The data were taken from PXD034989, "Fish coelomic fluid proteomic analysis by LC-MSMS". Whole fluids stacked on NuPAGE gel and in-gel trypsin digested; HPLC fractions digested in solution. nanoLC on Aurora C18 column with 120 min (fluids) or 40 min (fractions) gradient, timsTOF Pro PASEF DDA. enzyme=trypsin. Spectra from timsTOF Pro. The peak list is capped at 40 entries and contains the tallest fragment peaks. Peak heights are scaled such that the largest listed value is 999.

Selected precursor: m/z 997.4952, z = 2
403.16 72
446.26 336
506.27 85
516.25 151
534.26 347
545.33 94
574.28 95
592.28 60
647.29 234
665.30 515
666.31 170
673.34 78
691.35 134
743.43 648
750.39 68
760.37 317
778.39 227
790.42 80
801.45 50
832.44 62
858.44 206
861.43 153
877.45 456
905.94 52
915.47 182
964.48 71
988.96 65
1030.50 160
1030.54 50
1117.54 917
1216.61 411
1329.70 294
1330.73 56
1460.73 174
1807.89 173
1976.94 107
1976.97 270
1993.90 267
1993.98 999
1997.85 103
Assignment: SVSM[Oxidation]IMLVSDGDPTVGEIK
P(correct): 0.99
Modified residues: oxidation on M4
Chemical formula: C84H144N20O31S2
Monoisotopic mass: 1992.9748 Da
Error: +0.5 ppm
Intensity explained: 77%
Backbone bonds with an ion: 10 of 18
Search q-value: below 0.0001
Observed mass: 1992.976 Da
Residues whose order the peaks leave open: S1-V2, S3-I5, G11-D12, P13-T14, G16-K19
Fragment ions: y4 = 446.26; y5 = 545.33; y7 = 743.43; y9 = 915.47; y10 = 1030.50; y11 = 1117.54; y12 = 1216.61; y13 = 1329.70; y14 = 1460.73; y17 = 1807.89; b5 = 534.26; b6 = 665.30; b7 = 778.39; b8 = 877.45; b9 = 964.48; b4-H2O = 403.16; b5-H2O = 516.25; b6-H2O = 647.29; b7-H2O = 760.37; a5 = 506.27; a7 = 750.39; precursor = 1993.98